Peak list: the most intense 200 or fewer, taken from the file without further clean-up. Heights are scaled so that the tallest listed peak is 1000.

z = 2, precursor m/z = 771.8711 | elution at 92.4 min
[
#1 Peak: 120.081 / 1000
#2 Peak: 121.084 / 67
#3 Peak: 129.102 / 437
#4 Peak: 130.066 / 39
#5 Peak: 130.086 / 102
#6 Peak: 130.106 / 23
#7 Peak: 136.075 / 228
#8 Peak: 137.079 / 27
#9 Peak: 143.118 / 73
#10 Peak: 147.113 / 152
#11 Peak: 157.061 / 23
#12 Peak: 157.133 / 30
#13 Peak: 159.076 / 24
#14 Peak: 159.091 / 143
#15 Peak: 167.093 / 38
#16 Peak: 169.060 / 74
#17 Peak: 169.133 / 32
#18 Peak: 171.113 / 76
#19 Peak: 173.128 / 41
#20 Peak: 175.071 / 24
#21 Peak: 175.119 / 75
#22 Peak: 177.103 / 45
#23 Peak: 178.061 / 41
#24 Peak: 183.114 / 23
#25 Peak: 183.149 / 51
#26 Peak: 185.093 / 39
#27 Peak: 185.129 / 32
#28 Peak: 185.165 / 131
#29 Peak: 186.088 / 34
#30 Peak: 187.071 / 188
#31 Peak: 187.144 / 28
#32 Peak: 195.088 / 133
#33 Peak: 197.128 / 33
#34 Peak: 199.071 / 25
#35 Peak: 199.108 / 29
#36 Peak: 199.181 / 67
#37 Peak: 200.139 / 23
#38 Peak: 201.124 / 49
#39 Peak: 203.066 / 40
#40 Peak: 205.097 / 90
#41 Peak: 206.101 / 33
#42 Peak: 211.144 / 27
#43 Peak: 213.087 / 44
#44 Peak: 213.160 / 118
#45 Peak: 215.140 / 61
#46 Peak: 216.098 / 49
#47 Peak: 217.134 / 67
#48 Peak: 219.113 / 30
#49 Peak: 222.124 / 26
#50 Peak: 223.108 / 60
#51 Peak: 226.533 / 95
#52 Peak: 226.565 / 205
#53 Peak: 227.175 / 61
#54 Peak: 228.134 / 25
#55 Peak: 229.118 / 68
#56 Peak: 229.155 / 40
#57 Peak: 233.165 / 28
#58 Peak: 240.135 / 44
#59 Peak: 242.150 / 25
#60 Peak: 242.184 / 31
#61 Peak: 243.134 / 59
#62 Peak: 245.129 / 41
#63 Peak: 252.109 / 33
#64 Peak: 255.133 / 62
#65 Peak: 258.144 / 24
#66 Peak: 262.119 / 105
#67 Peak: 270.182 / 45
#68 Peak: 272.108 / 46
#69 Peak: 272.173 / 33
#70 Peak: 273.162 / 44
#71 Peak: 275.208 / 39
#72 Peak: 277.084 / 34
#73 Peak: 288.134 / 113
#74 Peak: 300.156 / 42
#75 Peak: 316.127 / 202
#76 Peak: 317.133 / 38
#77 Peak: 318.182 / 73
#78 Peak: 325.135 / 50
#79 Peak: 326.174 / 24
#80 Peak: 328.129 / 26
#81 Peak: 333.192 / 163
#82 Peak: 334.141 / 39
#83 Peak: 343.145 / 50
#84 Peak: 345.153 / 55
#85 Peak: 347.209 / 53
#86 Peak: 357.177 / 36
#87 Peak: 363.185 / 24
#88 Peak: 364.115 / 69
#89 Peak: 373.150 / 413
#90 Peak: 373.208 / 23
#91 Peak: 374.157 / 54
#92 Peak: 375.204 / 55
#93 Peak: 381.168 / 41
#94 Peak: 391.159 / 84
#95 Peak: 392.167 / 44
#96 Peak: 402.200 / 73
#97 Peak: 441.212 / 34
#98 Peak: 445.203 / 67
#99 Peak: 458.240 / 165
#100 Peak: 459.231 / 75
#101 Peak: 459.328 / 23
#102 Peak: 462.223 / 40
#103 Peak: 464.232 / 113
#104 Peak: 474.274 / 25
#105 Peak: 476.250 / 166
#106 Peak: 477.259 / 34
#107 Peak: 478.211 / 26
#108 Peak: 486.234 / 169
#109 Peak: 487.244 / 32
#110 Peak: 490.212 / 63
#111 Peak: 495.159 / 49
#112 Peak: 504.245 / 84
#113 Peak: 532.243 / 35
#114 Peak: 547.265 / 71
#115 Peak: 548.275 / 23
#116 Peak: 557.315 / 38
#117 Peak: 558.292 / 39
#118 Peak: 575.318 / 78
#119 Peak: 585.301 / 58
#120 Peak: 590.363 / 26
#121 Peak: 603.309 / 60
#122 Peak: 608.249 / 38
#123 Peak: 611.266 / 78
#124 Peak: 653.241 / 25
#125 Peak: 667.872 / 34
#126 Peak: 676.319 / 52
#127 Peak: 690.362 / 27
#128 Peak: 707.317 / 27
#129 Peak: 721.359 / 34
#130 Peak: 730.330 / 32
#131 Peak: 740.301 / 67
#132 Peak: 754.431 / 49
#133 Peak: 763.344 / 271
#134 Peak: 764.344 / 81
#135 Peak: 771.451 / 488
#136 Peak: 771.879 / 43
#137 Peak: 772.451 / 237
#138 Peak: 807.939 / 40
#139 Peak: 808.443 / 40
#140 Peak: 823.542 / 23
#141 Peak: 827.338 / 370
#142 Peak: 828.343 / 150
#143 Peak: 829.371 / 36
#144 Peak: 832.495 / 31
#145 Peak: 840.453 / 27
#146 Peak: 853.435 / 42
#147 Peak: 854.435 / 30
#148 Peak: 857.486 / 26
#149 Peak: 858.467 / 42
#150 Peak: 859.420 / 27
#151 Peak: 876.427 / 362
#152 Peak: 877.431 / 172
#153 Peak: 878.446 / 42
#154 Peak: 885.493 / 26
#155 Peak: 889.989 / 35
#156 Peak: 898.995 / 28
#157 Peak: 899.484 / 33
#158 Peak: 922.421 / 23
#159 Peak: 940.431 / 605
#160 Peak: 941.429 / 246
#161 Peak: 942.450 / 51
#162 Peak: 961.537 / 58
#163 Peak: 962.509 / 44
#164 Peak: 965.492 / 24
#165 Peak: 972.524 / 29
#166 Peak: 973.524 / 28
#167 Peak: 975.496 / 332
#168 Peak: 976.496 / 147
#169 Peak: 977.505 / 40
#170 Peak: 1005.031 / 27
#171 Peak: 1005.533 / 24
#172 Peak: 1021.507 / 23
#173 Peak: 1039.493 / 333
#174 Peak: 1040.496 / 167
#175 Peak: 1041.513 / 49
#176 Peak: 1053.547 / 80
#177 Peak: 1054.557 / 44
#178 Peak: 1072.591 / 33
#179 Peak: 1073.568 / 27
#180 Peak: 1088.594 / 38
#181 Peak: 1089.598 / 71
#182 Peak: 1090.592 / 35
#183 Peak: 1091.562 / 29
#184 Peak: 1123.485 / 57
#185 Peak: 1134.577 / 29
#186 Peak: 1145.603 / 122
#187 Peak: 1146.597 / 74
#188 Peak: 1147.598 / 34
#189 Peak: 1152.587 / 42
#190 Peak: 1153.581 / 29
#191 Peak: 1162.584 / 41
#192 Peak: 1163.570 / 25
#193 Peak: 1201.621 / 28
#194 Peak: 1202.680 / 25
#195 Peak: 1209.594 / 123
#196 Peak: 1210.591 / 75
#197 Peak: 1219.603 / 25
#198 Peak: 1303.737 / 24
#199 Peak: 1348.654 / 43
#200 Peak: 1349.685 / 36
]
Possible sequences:
1. EGFGLVISEM[Oxidation]MWK [95%]
PTMs: oxidation on M10 | Formula: C70H107N15O20S2 | Intensity explained: 58% | Bonds covered: 11 of 12 | Protein match: Glycosyltransferase (Ferpe_0502, H9UAU7) | Protein's organism: Fervidobacterium pennivorans | Observed mass: 1541.728 Da | Order not shown by the fragments: E1-G2
Assigned peaks:
120.081 → F immonium
121.084 → F immonium isotope
129.102 → y1-H2O
130.086 → y1-NH3
130.106 → y1-H2O isotope
143.118 → internal GL-CO
147.113 → y1
159.076 → a2
159.091 → W immonium
169.060 → b2-H2O
171.113 → internal GL
173.128 → internal IS-CO
177.103 → internal GF-CO
183.114 → internal IS-H2O
185.165 → internal LV-CO
187.071 → b2
201.124 → internal IS
205.097 → internal GF
206.101 → internal GF isotope
213.160 → internal LV
262.119 → internal GFG
270.182 → internal GLV
277.084 → internal EM[Oxidation]
316.127 → b3-H2O
317.133 → b3-H2O isotope
318.182 → internal FGL
333.192 → y2
334.141 → b3
364.115 → internal SEM[Oxidation]
373.150 → b4-H2O
374.157 → b4-H2O isotope
375.204 → internal GFGL
391.159 → b4
464.232 → y3
476.250 → a5
486.234 → b5-H2O
495.159 → internal SEM[Oxidation]M
504.245 → b5
547.265 → y4-CH4SO
575.318 → a6
585.301 → b6-H2O
603.309 → b6
611.266 → y4
740.301 → y5
763.344 → precursor-NH3 2+
827.338 → y6
828.343 → y6 isotope
876.427 → y7-CH4SO
877.431 → y7-CH4SO isotope
922.421 → y7-H2O
940.431 → y7
941.429 → y7 isotope
975.496 → y8-CH4SO
976.496 → y8-CH4SO isotope
977.505 → y8-CH4SO 2nd isotope
1039.493 → y8
1040.496 → y8 isotope
1134.577 → y9-H2O
1145.603 → y10-CH4SO
1146.597 → y10-CH4SO isotope
1147.598 → y10-CH4SO 2nd isotope
1152.587 → y9
1153.581 → y9 isotope
1209.594 → y10
1210.591 → y10 isotope
1349.685 → y12-CH4SO

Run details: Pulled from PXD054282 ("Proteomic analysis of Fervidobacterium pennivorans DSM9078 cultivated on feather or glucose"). The sample material stems from Fervidobacterium pennivorans DSM 9078. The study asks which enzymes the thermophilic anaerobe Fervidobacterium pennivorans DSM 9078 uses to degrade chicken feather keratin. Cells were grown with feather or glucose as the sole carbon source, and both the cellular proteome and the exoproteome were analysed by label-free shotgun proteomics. Sample conditions: strain: DSM 9078; genome: CP003260. The proteins underwent trypsin digestion. Instrument of acquisition: Orbitrap Exploris 480.